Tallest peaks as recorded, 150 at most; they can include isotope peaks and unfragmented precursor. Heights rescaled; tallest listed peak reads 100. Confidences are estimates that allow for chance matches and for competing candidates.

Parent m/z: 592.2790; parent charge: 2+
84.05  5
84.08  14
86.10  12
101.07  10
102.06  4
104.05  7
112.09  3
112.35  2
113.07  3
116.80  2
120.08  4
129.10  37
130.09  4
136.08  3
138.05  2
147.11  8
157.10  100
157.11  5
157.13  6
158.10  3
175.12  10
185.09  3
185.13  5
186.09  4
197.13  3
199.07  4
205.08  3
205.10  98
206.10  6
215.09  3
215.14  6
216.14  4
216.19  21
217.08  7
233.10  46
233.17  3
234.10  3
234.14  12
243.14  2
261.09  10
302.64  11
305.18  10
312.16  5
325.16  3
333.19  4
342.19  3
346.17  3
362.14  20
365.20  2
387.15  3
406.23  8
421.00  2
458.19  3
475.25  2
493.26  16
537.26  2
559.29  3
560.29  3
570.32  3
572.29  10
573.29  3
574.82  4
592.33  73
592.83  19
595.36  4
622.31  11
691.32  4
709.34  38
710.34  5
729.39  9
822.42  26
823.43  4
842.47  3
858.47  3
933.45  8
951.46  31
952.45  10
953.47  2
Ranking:
  TMELSESTASK, 99%
PTMs: none | Formula: C47H82N12O21S | Monoisotopic mass: 1182.5438 Da | Error: -0.3 ppm | Matched intensity: 55% | Bonds covered: 9 of 10 | Order taken from the database: T1-M2
Fragment matches: y1 (147.11), y2 (234.14), y3 (305.18), y4 (406.23), y5 (493.26), y6 (622.31), y7 (709.34), y8 (822.42), y9 (951.46), b2 (233.10), b3 (362.14), y1-H2O (129.10), y1-NH3 (130.09), y2-H2O (216.14), y5-H2O (475.25), y7-H2O (691.32), y7-H2O^2 (346.17), y9-H2O (933.45), b2-H2O (215.09), a2 (205.10), internal SE-H2O (199.07), internal SE (217.08), internal ME (261.09), imm. E-H2O (84.05), imm. K-NH3 (84.08), imm. L/I (86.10), imm. E (102.06), imm. M (104.05), a2+i (206.10), b2+i (234.10), y7+i (710.34), y8+i (823.43)

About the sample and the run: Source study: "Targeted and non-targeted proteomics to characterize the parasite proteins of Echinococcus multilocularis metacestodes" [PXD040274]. Organism of origin: Echinococcus multilocularis. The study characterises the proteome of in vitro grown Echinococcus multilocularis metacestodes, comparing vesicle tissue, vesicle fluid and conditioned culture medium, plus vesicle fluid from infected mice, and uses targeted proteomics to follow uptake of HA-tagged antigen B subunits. Recorded for this sample: material: metacestode vesicle tissue; method: nanoLC C18, Q Exactive, data-dependent label-free. The digesting enzyme was trypsin. Precursor fragmentation: HCD.